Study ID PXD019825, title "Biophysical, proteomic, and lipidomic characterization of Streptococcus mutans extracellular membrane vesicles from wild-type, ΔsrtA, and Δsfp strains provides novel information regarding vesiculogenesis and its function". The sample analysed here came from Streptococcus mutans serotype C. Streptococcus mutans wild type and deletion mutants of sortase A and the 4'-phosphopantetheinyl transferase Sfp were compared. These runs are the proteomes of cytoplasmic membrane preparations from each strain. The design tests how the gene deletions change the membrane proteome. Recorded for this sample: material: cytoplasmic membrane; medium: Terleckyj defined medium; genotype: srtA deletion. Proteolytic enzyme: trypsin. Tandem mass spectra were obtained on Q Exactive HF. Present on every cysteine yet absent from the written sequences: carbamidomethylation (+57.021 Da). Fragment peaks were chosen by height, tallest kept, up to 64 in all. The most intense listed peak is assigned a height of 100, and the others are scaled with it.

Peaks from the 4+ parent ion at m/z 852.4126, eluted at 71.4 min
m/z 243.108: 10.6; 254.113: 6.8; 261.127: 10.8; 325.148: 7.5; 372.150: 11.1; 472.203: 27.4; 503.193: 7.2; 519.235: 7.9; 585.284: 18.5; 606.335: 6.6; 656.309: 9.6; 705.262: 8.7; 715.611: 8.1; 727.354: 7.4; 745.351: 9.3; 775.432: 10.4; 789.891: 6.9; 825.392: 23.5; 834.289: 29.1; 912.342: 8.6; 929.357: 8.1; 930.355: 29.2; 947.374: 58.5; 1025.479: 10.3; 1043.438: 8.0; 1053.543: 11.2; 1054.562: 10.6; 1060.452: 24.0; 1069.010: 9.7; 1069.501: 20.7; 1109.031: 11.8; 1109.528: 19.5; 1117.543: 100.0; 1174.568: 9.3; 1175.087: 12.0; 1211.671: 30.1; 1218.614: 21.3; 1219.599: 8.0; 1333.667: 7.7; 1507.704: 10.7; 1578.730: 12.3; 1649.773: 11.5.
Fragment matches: b2 at 243.108; b3 at 372.150; int PSSAE at 472.203; b4 at 503.193; y4 at 519.235; int PSSAEL at 585.284; b6 at 705.262; y21³⁺ at 745.351; y6 at 775.432; y14²⁺ at 789.891; y15²⁺ at 825.392; b7 at 834.289; b8-H2O at 929.357; b8-NH3 at 930.355; b8 at 947.374; y19²⁺ at 1025.479; b9-NH3 at 1043.438; b9 at 1060.452; y20²⁺ at 1069.010; y21-NH3²⁺ at 1109.031; y21-NH3²⁺ iso1 at 1109.528; y21²⁺ at 1117.543; y10 at 1218.614; y11 at 1333.667; y13 at 1507.704; y14 at 1578.730; y15 at 1649.773
Shortlist:
#1 NQEMSDELILPSSAELAASSDSNIEKKNEEK - firm, 99%
Formula: C140H232N38O58S | Precursor mass error: +3.5 ppm | Matched intensity: 75% | Bonds covered: 17 of 30 | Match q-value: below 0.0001 | Source protein: Helix-turn-helix domain-containing protein (IGS65_007530, A0AAX1K288) | Residues: 73-103 | Organism: Streptococcus mutans | Order not fixed by the main ion series: N1-Q2, S5-D6, S13-L16, S22-E25, N28-K31